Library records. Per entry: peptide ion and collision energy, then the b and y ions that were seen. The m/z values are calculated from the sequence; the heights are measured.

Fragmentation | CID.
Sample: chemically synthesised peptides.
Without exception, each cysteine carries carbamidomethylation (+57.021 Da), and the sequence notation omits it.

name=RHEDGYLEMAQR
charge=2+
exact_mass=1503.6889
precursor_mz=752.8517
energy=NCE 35
#peak_mz;relative abundance;Ion
294.167;40;b2
303.178;10;y2
423.210;50;b3
500.728;40;b8^2+
505.255;180;y4
538.237;780;b4
566.248;20;b9^2+
595.258;20;b5
601.767;30;b10^2+
606.272;30;y10^2+
634.298;20;y5
665.796;20;b11^2+
674.801;60;y11^2+
747.382;20;y6
758.322;10;b6
871.406;50;b7
910.445;10;y7
967.467;1000;y8
1000.448;180;b8
1082.494;140;y9
1131.489;50;b9
1202.526;40;b10
1211.536;70;y10
1330.584;60;b11
1348.595;110;y11
//

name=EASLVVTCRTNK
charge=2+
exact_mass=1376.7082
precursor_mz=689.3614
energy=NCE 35
#peak_mz;relative abundance;Ion
201.087;20;b2
261.156;40;y2
288.119;60;b3
362.203;30;y3
390.195;20;y6^2+
401.203;90;b4
439.729;60;y7^2+
489.263;80;y8^2+
500.271;120;b5
508.763;10;b9^2+
518.305;70;y4
545.805;210;y9^2+
559.287;30;b10^2+
589.322;270;y10^2+
599.340;40;b6
616.309;70;b11^2+
624.840;450;y11^2+
678.335;170;y5
700.388;20;b7
779.383;700;y6
860.418;100;b8
878.451;1000;y7
977.520;420;y8
1016.519;70;b9
1090.604;50;y9
1117.567;90;b10
1177.636;40;y10
1231.610;140;b11
//

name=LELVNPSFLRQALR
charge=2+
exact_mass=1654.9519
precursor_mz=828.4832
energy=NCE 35
#peak_mz;relative abundance;Ion
243.134;40;b2
356.218;60;b3
359.240;20;y3
452.280;20;y7^2+
455.286;20;b4
487.299;50;y4
544.322;100;y9^2+
569.329;30;b5
585.338;10;b10^2+
601.344;50;y10^2+
643.400;20;y5
650.878;50;y11^2+
666.382;20;b6
684.885;30;b12^2+
707.420;1000;y12^2+
741.427;10;b13^2+
753.414;40;b7
756.484;30;y6
771.941;60;y13^2+
903.552;20;y7
990.584;10;y8
1087.637;60;y9
1169.668;50;b10
1201.680;30;y10
1297.726;20;b11
1300.748;10;y11
1368.763;20;b12
1481.848;140;b13
//

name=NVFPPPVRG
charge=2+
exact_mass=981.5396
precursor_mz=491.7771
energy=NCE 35
#peak_mz;relative abundance;Ion
214.119;200;b2
263.161;20;y5^2+
311.687;120;y6^2+
361.187;660;b3
385.221;540;y7^2+
428.262;10;y4
434.756;30;y8^2+
454.261;80;b8^2+
458.240;30;b4
525.314;50;y5
622.367;1000;y6
769.436;430;y7
//